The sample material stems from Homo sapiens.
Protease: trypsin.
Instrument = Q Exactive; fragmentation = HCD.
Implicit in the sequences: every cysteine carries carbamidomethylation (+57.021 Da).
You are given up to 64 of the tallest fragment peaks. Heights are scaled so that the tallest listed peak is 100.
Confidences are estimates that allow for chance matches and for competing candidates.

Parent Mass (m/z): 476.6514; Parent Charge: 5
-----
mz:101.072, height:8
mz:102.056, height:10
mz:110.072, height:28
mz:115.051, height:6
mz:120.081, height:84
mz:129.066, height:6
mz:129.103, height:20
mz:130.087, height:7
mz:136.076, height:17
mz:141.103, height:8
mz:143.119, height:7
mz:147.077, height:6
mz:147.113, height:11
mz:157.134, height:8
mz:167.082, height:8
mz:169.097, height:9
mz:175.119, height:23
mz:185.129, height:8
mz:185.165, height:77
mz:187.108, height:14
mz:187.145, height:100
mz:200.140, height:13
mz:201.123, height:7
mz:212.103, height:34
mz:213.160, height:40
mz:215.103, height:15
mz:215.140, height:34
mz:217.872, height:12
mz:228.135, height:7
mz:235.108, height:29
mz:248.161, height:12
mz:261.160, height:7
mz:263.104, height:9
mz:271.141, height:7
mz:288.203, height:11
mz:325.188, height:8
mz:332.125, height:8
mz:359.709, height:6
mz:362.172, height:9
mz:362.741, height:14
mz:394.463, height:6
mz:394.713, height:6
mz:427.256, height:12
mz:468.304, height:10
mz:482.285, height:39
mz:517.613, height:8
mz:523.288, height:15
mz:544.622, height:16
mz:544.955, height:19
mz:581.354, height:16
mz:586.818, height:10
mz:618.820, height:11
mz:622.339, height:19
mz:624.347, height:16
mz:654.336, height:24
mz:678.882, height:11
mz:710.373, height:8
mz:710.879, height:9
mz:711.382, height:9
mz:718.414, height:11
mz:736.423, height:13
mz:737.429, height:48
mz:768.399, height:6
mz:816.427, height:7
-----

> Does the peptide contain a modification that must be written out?
Yes. Modification entry: a diglycine remnant of ubiquitin on K12 and oxidation on M14.

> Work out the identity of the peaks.
m/z 102.06: E immonium
m/z 110.07: H immonium
m/z 120.08: F immonium
m/z 175.12: y1
m/z 185.17: a2
m/z 213.16: b2
m/z 288.20: y2
m/z 325.19: PNI internal
m/z 359.71: y6^2
m/z 362.17: VDF internal
m/z 427.26: b4
m/z 482.29: y4
m/z 544.62: y13^3
m/z 544.96: y13^3 13C
m/z 581.35: y5
m/z 586.82: y9-64^2
m/z 618.82: y9^2
m/z 622.34: y10-64^2
m/z 654.34: y10^2
m/z 678.88: y11-64^2
m/z 710.88: y11^2
m/z 711.38: y11^2 13C
m/z 718.41: y6
m/z 816.43: y13^2

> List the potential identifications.
VIVDFSSPNIAK(gg)EM(ox)HVGHLR
Match probability: 99%
Lower-ranked matches: none found

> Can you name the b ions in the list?
b2 and b4.

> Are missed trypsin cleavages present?
None were missed.

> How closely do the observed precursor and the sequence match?
The calculated m/z equals 476.6506; accordingly, the error equals +1.7 ppm.